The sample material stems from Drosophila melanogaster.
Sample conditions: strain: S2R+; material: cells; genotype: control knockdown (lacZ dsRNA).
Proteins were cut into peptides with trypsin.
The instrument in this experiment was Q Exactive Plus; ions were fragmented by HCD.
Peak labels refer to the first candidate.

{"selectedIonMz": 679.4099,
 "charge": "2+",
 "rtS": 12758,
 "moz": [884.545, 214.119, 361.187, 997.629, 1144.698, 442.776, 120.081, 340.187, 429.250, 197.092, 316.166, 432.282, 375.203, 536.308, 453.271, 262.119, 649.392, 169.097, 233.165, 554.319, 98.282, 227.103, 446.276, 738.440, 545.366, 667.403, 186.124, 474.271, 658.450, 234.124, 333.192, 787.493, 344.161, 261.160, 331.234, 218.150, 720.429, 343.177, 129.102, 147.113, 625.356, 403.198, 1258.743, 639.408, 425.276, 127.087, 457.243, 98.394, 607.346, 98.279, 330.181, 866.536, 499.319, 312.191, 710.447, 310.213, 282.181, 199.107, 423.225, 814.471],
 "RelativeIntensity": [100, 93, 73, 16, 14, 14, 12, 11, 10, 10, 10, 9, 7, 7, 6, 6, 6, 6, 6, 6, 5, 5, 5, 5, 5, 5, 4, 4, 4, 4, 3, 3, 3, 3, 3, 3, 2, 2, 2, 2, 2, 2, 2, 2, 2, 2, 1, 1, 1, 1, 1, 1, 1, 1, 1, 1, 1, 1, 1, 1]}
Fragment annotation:
* 147.113 = y1 +K
* 218.150 = y2 +A
* 331.234 = y3 +L
* 432.282 = y4 +T
* 545.366 = y5 +I
* 658.450 = y6 +I
* 787.493 = y7 +E
* 884.545 = y8 +P
* 442.776 = y8^2
* 997.629 = y9 +L
* 499.319 = y9^2
* 1144.698 = y10 +F
* 1258.743 = y11 +N
* 214.119 = b2 +VN
* 361.187 = b3 +F
* 474.271 = b4 +L
* 129.102 = y1-18
* 866.536 = y8-18
* 197.092 = b2-17
* 343.177 = b3-18
* 344.161 = b3-17
* 457.243 = b4-17
* 186.124 = a2
* 333.192 = a3
* 446.276 = a4
* 199.107 = int PE-28
* 227.103 = int PE
* 233.165 = int FL-28
* 234.124 = int NF-28
* 261.160 = int FL
* 262.119 = int NF
* 340.187 = int LPE
* 375.203 = int NFL
* 453.271 = int LPEI
* 554.319 = int PEIIT
* 667.403 = int PEIITL
* 120.081 = immonium F
Candidates, best first:
* VNFLPEIITLAK (near certain, 99%)
Molecular formula: C65H108N14O17
Calculated mass: 1356.8017 Da
Precursor mass error: +2.6 ppm
Matched intensity: 86%
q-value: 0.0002
Protein match: Dynein heavy chain, cytoplasmic (Dhc64C, P37276)
Organism: Drosophila melanogaster
Neutral mass: 1356.805 Da